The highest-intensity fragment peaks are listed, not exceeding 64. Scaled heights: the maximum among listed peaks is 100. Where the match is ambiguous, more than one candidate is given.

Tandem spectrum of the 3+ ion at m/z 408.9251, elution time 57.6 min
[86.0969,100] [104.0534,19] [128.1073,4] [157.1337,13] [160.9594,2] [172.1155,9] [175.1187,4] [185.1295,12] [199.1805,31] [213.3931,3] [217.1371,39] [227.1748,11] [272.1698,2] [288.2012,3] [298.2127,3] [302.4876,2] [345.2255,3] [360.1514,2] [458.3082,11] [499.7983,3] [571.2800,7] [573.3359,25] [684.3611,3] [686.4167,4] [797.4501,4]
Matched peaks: 175.12 = y1 +R; 288.20 = y2 +I; 345.23 = y3 +G; 499.80 = y9²⁺; 227.17 = b2 +LL; 298.21 = b3 +A; 199.18 = a2; 157.13 = internal LA-CO; 185.13 = internal LA; 86.10 = Imm-L/I
Candidate: LLAAARQRGIR
Posterior probability: 80%
Other possibilities: LLALLIC[Carbamidomethyl]RPR (confidence 15%)
The fragments do not clearly separate these candidates.
Precursor neutral mass: 1223.753 Da

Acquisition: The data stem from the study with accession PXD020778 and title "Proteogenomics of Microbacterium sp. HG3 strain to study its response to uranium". The origin of the sample is Microbacterium sp. Sample conditions: strain: HG3. Protease for the digest: trypsin. Mass spectrometer: Q Exactive HF.